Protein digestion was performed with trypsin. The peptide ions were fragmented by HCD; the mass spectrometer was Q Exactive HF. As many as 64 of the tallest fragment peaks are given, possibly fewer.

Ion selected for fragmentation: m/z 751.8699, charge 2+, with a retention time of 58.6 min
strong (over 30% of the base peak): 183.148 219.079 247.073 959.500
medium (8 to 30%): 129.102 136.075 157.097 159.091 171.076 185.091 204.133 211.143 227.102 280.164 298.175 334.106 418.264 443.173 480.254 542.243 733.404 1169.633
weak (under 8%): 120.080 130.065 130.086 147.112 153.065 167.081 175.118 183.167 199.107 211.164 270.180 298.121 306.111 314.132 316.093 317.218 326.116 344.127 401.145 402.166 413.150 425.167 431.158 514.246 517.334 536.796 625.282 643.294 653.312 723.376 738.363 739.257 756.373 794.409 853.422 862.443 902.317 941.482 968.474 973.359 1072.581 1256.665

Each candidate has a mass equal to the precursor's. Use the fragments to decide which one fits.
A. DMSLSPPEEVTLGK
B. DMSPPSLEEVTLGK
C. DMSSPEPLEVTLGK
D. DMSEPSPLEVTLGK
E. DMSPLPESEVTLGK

E, that is, DMSPLPESEVTLGK.

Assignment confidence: 99%
Explained peaks:
- 959.50: y9
- 183.15: internal PL-CO
- 219.08: a2
- 247.07: b2
- 480.25: y9(2+)
- 211.14: internal PL
- 1169.63: y11
- 185.09: internal SP
- 418.26: y4
- 334.11: b3
- 733.40: y7
- 204.13: y2
- 129.10: y1-H2O
- 298.18: internal SPL
- 443.17: internal PESE
- 542.24: internal PESEV
- 157.10: internal SP-CO
- 280.16: internal SPL-H2O
- 227.10: internal PE
- 1072.58: y10
- 413.15: b4-H2O
- 517.33: y5
- 316.09: b3-H2O
- 862.44: y8
- 643.29: internal PESEVT
- 431.16: b4
- 147.11: y1
- 317.22: y3
- 130.09: y1-NH3
- 1256.67: y12
- 199.11: internal PE-CO
- 941.48: y9-H2O
- 314.13: internal PES
- 653.31: internal PLPESE
- 167.08: internal SP-H2O
- 306.11: a3
- 536.80: y10(2+)